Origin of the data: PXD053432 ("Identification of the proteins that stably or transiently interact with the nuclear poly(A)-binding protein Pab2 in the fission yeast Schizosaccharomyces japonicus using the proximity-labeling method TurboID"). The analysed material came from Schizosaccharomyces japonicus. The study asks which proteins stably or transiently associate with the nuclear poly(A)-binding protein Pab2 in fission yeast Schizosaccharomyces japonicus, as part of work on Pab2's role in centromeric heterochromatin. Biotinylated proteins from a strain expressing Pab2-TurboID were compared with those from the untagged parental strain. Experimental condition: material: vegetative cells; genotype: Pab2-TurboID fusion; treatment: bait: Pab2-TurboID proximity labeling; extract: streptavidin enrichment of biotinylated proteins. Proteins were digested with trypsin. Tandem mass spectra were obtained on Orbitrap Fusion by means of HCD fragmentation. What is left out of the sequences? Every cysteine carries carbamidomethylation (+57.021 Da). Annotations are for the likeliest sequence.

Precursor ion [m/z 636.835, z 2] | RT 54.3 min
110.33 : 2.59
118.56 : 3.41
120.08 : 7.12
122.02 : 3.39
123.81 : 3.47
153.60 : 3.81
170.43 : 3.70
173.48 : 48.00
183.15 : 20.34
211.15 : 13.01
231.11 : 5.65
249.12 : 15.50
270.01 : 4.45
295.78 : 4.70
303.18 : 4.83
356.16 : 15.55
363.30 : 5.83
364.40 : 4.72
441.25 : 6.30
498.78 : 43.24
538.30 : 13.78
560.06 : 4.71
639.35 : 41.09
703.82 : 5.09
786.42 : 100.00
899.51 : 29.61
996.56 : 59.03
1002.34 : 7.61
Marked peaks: 538.30 -> y4; 639.35 -> y5; 786.42 -> y6; 899.51 -> y7; 996.56 -> y8; 498.78 -> y8^2+; 441.25 -> y7-H2O^2+; 356.16 -> b3-H2O; 249.12 -> a2; 183.15 -> PL-CO internal; 211.15 -> PL internal; 120.08 -> Imm-F
Matches:
* EFPLFTTVYR | secure, 99%
Chemical formula: C62H89N13O16 | Theoretical neutral mass: 1271.6550 Da | Share of listed intensity explained: 76% | Protein: Glycerol-3-phosphate dehydrogenase [NAD(+)] (gpd1, B6JVJ6) | Organism: Schizosaccharomyces japonicus | Stretches of unproven order: E1-F2, T7-R10